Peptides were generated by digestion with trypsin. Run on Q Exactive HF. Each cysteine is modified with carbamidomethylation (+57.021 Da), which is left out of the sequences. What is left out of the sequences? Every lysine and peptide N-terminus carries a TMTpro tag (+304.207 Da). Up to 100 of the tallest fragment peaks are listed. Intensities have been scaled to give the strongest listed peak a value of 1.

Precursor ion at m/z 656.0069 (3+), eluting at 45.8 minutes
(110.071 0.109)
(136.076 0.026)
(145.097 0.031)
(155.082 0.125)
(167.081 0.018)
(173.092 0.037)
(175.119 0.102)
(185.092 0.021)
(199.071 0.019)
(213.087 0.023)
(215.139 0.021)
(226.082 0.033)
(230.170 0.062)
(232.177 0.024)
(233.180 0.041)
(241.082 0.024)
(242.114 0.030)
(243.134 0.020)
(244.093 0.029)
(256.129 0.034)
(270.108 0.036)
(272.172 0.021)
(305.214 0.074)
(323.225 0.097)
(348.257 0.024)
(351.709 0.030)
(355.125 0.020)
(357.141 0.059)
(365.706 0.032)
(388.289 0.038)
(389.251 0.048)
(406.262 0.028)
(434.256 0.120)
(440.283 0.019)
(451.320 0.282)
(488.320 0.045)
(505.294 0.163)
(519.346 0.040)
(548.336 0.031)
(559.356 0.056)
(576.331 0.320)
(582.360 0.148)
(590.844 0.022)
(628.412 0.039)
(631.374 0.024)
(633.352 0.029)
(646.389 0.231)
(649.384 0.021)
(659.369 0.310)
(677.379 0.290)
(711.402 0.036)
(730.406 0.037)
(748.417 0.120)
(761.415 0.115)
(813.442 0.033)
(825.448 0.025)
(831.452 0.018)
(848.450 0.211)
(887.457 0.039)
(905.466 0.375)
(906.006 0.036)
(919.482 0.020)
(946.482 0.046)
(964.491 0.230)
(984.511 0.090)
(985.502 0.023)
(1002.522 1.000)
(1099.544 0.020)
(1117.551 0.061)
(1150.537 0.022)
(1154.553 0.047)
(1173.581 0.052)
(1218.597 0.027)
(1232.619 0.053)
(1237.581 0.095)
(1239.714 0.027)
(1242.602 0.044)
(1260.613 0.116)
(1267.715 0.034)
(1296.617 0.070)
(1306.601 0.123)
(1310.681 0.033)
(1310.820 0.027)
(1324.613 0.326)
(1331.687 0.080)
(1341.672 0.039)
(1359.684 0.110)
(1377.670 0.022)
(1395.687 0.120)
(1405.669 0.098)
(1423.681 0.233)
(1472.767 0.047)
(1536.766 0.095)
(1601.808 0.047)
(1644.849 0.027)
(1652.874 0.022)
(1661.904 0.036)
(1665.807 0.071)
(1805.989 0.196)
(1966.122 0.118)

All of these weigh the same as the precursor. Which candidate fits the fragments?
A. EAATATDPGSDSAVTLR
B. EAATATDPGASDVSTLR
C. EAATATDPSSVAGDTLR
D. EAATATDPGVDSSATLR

A, namely EAATATDPGSDSAVTLR. b and y ions matched to peaks: 17 for A, 13 for B, 12 for C and 13 for D.

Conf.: high, 99%
What each peak is:
int. AT-CO	145.10
int. PG	155.08
int. AT	173.09
y1	175.12
int. DP-CO	185.09
int. DP	213.09
int. TL	215.14
int. PGS	242.11
int. DPG	270.11
intact tag	305.21
int. DPGS	357.14
y3	389.25
a1	406.26
b1	434.26
y4	488.32
b2	505.29
a3	548.34
y5	559.36
b3	576.33
y6	646.39
a4	649.38
b4-H2O	659.37
b4	677.38
b5-H2O	730.41
b5	748.42
y7	761.42
b6-H2O	831.45
y8	848.45
y9-H2O	887.46
y9	905.47
b7-H2O	946.48
b7	964.49
y10-H2O	984.51
y10-NH3	985.50
y10	1002.52
y11-H2O	1099.54
y11	1117.55
y12	1218.60